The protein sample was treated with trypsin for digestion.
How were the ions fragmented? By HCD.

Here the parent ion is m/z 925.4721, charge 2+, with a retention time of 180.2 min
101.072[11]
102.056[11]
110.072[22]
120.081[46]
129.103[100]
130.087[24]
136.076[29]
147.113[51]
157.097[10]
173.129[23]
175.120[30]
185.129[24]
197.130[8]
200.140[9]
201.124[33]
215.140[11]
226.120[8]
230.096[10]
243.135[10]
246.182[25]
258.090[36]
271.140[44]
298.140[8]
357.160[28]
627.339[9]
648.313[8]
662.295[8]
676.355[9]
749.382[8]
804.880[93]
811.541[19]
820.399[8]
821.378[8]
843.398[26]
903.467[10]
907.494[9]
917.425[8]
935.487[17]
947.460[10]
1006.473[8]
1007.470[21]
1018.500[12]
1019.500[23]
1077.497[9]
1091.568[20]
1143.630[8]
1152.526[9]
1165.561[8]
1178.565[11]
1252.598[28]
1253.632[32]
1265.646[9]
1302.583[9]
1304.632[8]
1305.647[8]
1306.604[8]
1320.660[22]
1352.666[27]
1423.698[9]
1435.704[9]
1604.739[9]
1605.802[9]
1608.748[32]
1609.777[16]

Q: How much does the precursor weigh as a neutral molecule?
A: 1848.930 Da, obtained as 2 × (m/z − 1.00728).

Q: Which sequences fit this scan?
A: KLPC[+57.0215]VSFAGVDSLDDVK (prob. 0.99)

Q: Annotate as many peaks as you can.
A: 120.081 [F immonium] | 129.103 [y1-H2O] | 130.087 [y1-NH3] | 147.113 [y1] | 246.182 [y2] | 357.160 [int. PC[+57.0215]V] | 662.295 [int. PC[+57.0215]VSFA] | 676.355 [y6] | 804.880 [y15++] | 843.398 [b16-H2O++] | 903.467 [b8] | 947.460 [y9] | 1018.500 [y10] | 1165.561 [y11] | 1252.598 [y12] | 1604.739 [b15] | 1608.748 [y15]

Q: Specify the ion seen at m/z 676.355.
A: At m/z 676.355 the ion is y6, which denotes the last 6 residues (SLDDVK), charge 1+.